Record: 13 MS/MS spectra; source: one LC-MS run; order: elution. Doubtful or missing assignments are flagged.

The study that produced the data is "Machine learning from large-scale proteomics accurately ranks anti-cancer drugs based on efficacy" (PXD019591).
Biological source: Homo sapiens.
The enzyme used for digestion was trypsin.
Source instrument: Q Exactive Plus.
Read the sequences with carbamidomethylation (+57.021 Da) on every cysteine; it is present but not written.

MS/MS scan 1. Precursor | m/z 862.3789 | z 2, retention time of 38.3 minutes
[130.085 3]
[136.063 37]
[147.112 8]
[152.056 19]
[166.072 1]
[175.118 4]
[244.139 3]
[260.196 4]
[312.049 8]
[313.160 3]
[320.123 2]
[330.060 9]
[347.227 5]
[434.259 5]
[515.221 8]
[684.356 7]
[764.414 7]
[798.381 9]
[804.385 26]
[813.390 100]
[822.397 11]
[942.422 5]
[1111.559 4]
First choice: RSS[+79.9663]SDEQGLSYSSLK
Est. probability: 75%
Also possible: RSSS[+79.9663]DEQGLSYSSLK (20%); RS[+79.9663]SSDEQGLSYSSLK (5%)
The peaks do not settle the modification site.
From protein: Interleukin-1 receptor accessory protein (IL1RAP, Q9NPH3)
Peaks accounted for (first sequence): y1 at 147.112 | y2 at 260.196 | y3 at 347.227 | y4 at 434.259 | y6 at 684.356 | y10 at 1111.559 | b2 at 244.139 | y1-NH3 at 130.085 | b3-H3PO4 at 313.160 | b5-H3PO4 at 515.221 | b9-H3PO4 at 942.422 | prec-H3PO4++ at 813.390

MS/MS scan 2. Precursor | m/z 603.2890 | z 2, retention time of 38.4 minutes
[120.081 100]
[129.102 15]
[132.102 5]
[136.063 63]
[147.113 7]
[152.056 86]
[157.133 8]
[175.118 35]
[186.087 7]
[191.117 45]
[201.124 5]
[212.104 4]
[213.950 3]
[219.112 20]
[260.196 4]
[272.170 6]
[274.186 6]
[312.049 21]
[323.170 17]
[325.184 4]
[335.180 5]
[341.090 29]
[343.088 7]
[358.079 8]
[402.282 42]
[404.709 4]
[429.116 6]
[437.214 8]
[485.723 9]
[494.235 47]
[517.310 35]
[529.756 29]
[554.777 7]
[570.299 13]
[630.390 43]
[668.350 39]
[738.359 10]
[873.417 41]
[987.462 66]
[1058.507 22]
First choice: FANY[+79.9663]IDKVR
Est. probability: 99%
Bond coverage: 8 of 8
From protein: Vimentin (VIM, P08670)
Peaks accounted for: y1 at 175.118 | y2 at 274.186 | y3 at 402.282 | y4 at 517.310 | y5 at 630.390 | y6 at 873.417 | y6++ at 437.214 | y7 at 987.462 | y7++ at 494.235 | y8 at 1058.507 | y8++ at 529.756 | b2 at 219.112 | y7-NH3++ at 485.723 | a2 at 191.117 | int(AN) at 186.087 | int(NY[+79.9663]) at 358.079 | int(ANY[+79.9663]) at 429.116 | imm. F at 120.081

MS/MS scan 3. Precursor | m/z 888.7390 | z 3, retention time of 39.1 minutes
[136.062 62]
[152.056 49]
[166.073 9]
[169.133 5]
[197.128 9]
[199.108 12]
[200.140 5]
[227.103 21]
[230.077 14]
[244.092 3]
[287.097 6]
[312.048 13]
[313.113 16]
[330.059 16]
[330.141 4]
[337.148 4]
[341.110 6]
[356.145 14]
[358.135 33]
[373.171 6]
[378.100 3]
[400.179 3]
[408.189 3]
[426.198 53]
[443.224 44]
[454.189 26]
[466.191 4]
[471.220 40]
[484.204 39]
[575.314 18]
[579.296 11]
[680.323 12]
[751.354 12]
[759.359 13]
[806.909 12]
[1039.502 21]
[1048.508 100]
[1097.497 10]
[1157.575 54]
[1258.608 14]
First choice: AGDNIPEEQPVASTPTTVS[+79.9663]DGENKK
Est. probability: 80%
Also possible: other (20%)
Peaks accounted for: y5 at 575.314 | y20++ at 1097.497 | b3 at 244.092 | b4 at 358.135 | b5 at 471.220 | y7-H3PO4 at 759.359 | y11-H3PO4 at 1157.575 | y11-H3PO4++ at 579.296 | y16-H3PO4++ at 806.909 | y20-H3PO4++ at 1048.508 | b4-NH3 at 341.110 | b5-NH3 at 454.189 | a4 at 330.141 | a5 at 443.224 | int(PV-CO) at 169.133 | int(PV) at 197.128 | int(TP) at 199.108 | int(PE) at 227.103 | int(DN) at 230.077 | int(GDN) at 287.097 | int(PEE) at 356.145 | int(GDNI) at 400.179 | int(PEEQ) at 484.204 | int(PEEQPV) at 680.323

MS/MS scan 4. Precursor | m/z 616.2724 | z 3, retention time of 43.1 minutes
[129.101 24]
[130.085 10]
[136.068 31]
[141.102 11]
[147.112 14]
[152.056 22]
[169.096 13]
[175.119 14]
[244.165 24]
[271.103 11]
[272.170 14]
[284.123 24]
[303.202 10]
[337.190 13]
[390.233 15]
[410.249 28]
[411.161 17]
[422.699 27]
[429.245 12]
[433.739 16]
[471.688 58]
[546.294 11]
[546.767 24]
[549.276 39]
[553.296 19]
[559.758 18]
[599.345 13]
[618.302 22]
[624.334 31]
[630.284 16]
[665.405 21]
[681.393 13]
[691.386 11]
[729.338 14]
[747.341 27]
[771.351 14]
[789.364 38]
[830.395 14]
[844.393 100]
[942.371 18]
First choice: AGDPGEMPQS[+79.9663]PTGLGQPK
Est. probability: 85%
Also possible: AGDPGEMPQSPT[+79.9663]GLGQPK (5%)
The peaks do not settle the modification site.
Bond coverage: 4 of 17
From protein: Bromodomain adjacent to zinc finger domain protein 2A (BAZ2A, Q9UIF9)
Peaks accounted for (first sequence): y1 at 147.112 | y2 at 244.165 | y4 at 429.245 | y6 at 599.345 | y1-H2O at 129.101 | y1-NH3 at 130.085 | y9-H3PO4++ at 433.739 | y11-H3PO4++ at 546.294

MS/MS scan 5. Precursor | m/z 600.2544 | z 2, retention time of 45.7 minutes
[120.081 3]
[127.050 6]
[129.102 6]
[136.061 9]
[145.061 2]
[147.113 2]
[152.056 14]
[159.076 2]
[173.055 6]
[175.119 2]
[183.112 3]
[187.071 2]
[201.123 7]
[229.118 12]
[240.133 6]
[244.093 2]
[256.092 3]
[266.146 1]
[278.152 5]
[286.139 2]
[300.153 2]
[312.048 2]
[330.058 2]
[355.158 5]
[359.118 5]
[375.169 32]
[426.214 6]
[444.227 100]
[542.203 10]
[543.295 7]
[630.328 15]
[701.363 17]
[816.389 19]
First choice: GDLDASVPS[+79.9663]MK
Est. probability: 99%
Bond coverage: 5 of 10
From protein: Neuroblast differentiation-associated protein AHNAK (AHNAK, Q09666)
Peaks accounted for: y1 at 147.113 | y2 at 278.152 | y4 at 542.203 | b2 at 173.055 | b3 at 286.139 | y1-H2O at 129.102 | y4-H3PO4 at 444.227 | y5-H3PO4 at 543.295 | y6-H3PO4 at 630.328 | y7-H3PO4 at 701.363 | y8-H3PO4 at 816.389 | a2 at 145.061 | int(AS) at 159.076 | int(DA) at 187.071 | int(DL-CO) at 201.123 | int(DL) at 229.118 | int(LDA) at 300.153

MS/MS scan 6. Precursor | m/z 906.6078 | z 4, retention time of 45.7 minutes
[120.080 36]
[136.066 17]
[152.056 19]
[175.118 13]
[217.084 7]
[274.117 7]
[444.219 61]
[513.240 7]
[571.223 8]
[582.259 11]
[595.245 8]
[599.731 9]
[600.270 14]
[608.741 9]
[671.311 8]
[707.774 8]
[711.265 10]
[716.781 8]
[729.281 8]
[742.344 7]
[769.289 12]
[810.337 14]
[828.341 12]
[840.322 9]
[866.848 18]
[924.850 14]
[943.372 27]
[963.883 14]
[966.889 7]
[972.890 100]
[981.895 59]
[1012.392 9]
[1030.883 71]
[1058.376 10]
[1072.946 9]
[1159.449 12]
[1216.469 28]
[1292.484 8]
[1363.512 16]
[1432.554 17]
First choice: DSGHGSTSVDSEGFSIPDTGSHCSSEYAASS[+79.9663]PGDR
Est. probability: 85%
Also possible: other (15%)
Bond coverage: 11 of 34
From protein: Mismatch repair endonuclease PMS2 (PMS2, P54278)
Peaks accounted for: y1 at 175.118 | y4 at 444.219 | y7 at 769.289 | y8 at 840.322 | y17++ at 924.850 | y19++ at 1030.883 | b8 at 729.281 | b9 at 828.341 | b10 at 943.372 | b12 at 1159.449 | b13 at 1216.469 | b13++ at 608.741 | y5-H3PO4 at 513.240 | y6-H3PO4 at 600.270 | y7-H3PO4 at 671.311 | y8-H3PO4 at 742.344 | y19-H3PO4++ at 981.895 | b8-H2O at 711.265 | b9-H2O at 810.337 | b11-H2O at 1012.392 | b12-H2O++ at 571.223 | b13-H2O++ at 599.731 | b15-H2O at 1432.554 | b15-H2O++ at 716.781 | int(PDTGSH) at 595.245 | imm. F at 120.080

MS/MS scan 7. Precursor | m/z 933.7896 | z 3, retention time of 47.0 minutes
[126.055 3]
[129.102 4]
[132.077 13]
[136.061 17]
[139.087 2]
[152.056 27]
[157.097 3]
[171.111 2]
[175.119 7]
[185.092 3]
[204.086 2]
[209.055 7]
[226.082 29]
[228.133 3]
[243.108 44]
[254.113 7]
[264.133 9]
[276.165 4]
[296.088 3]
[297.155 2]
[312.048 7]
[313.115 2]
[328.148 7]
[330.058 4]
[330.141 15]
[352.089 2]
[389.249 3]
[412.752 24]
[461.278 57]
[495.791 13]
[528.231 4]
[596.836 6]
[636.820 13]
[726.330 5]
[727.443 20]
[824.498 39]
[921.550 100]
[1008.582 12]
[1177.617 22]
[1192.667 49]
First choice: NQSPTEAEKPASSS[+79.9663]LPSSPPPQLLTR
Est. probability: 35%
Also possible: NQSPTEAEKPASS[+79.9663]SLPSSPPPQLLTR (25%); NQSPTEAEKPAS[+79.9663]SSLPSSPPPQLLTR (20%); other (20%)
The peaks do not settle the modification site.
From protein: Nuclear pore complex protein Nup88 (NUP88, Q99567)
Peaks accounted for (first sequence): y1 at 175.119 | y2 at 276.165 | y3 at 389.249 | y6 at 727.443 | y7 at 824.498 | y7++ at 412.752 | y8 at 921.550 | y8++ at 461.278 | y9 at 1008.582 | y11 at 1192.667 | y11++ at 596.836 | b2 at 243.108 | b3 at 330.141 | y9-H2O++ at 495.791 | b2-NH3 at 226.082 | b3-NH3 at 313.115 | int(SP-CO) at 157.097 | int(SP) at 185.092 | int(PTE) at 328.148 | int(PTEAE) at 528.231

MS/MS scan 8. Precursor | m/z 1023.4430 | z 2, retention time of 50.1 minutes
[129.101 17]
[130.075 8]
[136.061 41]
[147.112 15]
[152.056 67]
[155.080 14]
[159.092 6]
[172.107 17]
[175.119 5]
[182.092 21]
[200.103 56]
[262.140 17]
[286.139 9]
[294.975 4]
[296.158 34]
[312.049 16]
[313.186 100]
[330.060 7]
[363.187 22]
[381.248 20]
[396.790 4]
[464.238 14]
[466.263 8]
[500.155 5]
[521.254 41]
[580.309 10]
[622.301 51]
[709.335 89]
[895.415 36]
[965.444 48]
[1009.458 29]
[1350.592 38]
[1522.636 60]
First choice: QALLGDSGS[+79.9663]QNWSTGTTDK
Est. probability: 65%
Also possible: QALLGDS[+79.9663]GSQNWSTGTTDK (30%)
The peaks do not settle the modification site.
From protein: Syntaxin-6 (STX6, O43752)
Peaks accounted for (first sequence): y1 at 147.112 | y2 at 262.140 | y3 at 363.187 | y4 at 464.238 | y5 at 521.254 | y6 at 622.301 | y7 at 709.335 | y8 at 895.415 | y9 at 1009.458 | b2 at 200.103 | b3 at 313.186 | y1-H2O at 129.101 | y13-H3PO4 at 1350.592 | y15-H3PO4 at 1522.636 | b2-H2O at 182.092 | b3-NH3 at 296.158 | b5-NH3 at 466.263 | b6-H2O at 580.309 | a2 at 172.107 | int(LGD) at 286.139 | imm. W at 159.092

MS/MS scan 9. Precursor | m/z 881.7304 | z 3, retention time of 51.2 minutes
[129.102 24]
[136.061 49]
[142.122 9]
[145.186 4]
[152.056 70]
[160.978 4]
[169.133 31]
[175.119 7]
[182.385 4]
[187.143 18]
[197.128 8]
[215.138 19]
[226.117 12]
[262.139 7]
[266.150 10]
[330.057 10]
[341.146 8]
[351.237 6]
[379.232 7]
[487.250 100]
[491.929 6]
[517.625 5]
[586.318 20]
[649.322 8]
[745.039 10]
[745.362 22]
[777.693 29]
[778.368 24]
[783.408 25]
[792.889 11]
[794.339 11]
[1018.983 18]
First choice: LTPVS[+79.9663]LSNS[+79.9663]PIKGADCQEVPQDK
Est. probability: 40%
Also possible: LTPVSLS[+79.9663]NS[+79.9663]PIKGADCQEVPQDK (30%); LTPVS[+79.9663]LS[+79.9663]NSPIKGADCQEVPQDK (10%); LT[+79.9663]PVSLSNS[+79.9663]PIKGADCQEVPQDK (5%); other (15%)
The peaks do not settle the modification site.
From protein: Transcriptional regulator ATRX (ATRX, P46100)
Peaks accounted for (first sequence): y2 at 262.139 | y4 at 487.250 | y5 at 586.318 | y14++ at 792.889 | b2 at 215.138 | b7 at 778.368 | y1-H2O at 129.102 | b2-H2O at 197.128 | a2 at 187.143 | int(PQD) at 341.146

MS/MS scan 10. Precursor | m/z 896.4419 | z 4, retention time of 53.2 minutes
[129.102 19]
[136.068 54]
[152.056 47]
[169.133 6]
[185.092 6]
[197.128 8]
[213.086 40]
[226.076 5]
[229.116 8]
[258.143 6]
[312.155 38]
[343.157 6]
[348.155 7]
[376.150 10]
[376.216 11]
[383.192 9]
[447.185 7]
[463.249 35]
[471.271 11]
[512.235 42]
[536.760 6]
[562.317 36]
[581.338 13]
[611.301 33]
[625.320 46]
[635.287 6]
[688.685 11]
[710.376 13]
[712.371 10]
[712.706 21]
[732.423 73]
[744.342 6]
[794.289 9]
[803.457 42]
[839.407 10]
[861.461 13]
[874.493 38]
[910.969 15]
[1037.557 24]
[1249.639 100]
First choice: T[+79.9663]LDAEVVEKPAKEETVVENATPDYAAGLVSTQK
Est. probability: 99%
Bond coverage: 8 of 32
From protein: Negative elongation factor A (NELFA, Q9H3P2)
Peaks accounted for: y3 at 376.216 | y4 at 463.249 | y5 at 562.317 | y7 at 732.423 | y8 at 803.457 | y9 at 874.493 | y10 at 1037.557 | y12 at 1249.639 | y12++ at 625.320 | y1-H2O at 129.102 | y2-NH3 at 258.143 | b2-H3PO4 at 197.128 | b3-H3PO4 at 312.155 | b4-H3PO4 at 383.192 | b5-H3PO4 at 512.235 | b6-H3PO4 at 611.301 | b8-H3PO4 at 839.407 | int(PD-CO) at 185.092 | int(PD) at 213.086 | int(LD) at 229.116 | int(VEN) at 343.157 | int(PDY) at 376.150 | int(PDYA) at 447.185

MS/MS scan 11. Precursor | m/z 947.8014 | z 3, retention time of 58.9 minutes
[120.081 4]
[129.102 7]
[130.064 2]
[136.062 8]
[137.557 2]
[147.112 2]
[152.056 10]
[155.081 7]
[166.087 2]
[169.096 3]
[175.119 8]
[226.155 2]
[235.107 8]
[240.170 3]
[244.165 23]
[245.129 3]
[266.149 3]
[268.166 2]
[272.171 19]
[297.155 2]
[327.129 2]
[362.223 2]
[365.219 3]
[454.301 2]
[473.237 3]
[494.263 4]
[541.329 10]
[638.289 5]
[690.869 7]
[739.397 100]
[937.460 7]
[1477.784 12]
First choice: DAAS[+79.9663]STKVDAAPGIPPAVESIQDSPLPK
Est. probability: 45%
Also possible: DAASS[+79.9663]TKVDAAPGIPPAVESIQDSPLPK (25%); DAASST[+79.9663]KVDAAPGIPPAVESIQDSPLPK (15%)
The peaks do not settle the modification site.
From protein: Tubulin-specific chaperone C (TBCC, Q15814)
Peaks accounted for (first sequence): y1 at 147.112 | y2 at 244.165 | y4 at 454.301 | y5 at 541.329 | y13++ at 690.869 | y14 at 1477.784 | y14++ at 739.397 | y1-H2O at 129.102 | y2-H2O at 226.155 | b4-H3PO4 at 327.129 | int(PG) at 155.081 | int(AP) at 169.096 | int(PPA) at 266.149 | int(PGI) at 268.166 | int(AAPG) at 297.155 | int(PGIP) at 365.219

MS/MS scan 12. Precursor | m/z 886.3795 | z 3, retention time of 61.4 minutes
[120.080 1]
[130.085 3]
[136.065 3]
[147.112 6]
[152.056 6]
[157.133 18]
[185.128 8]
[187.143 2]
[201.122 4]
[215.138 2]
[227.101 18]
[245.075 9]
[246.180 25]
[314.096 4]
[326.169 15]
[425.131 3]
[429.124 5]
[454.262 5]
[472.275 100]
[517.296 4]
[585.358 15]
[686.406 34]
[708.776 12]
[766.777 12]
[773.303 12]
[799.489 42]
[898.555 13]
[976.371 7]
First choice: ALS[+79.9663]SLHGDDQDS[+79.9663]EDEVLTIPEVK
Est. probability: 50%
Also possible: ALSS[+79.9663]LHGDDQDS[+79.9663]EDEVLTIPEVK (45%)
The peaks do not settle the modification site.
From protein: Cation-independent mannose-6-phosphate receptor (IGF2R, P11717)
Peaks accounted for (first sequence): y1 at 147.112 | y2 at 246.180 | y4 at 472.275 | y5 at 585.358 | y6 at 686.406 | y7 at 799.489 | y8 at 898.555 | b2 at 185.128 | b9 at 976.371 | y1-NH3 at 130.085 | b5-H3PO4 at 454.262 | b14-H3PO4++ at 766.777 | a2 at 157.133 | int(LT-CO) at 187.143 | int(SL) at 201.122 | int(LT) at 215.138 | int(PE) at 227.101 | int(ED) at 245.075 | int(PEV) at 326.169

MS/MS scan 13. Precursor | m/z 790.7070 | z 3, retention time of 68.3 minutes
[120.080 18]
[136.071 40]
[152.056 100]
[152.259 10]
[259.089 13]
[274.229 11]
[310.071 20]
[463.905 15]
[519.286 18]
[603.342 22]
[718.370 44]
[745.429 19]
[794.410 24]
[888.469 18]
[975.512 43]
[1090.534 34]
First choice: S[+79.9663]VNVSLTQEELDSGLDELSVR
Est. probability: 40%
Also possible: SVNVS[+79.9663]LTQEELDSGLDELSVR (35%); SVNVSLT[+79.9663]QEELDSGLDELSVR (15%)
The peaks do not settle the modification site.
From protein: PALM2-AKAP2 fusion protein (PALM2AKAP2, Q9Y2D5)
Peaks accounted for (first sequence): y5 at 603.342 | y6 at 718.370 | y8 at 888.469 | y9 at 975.512 | y10 at 1090.534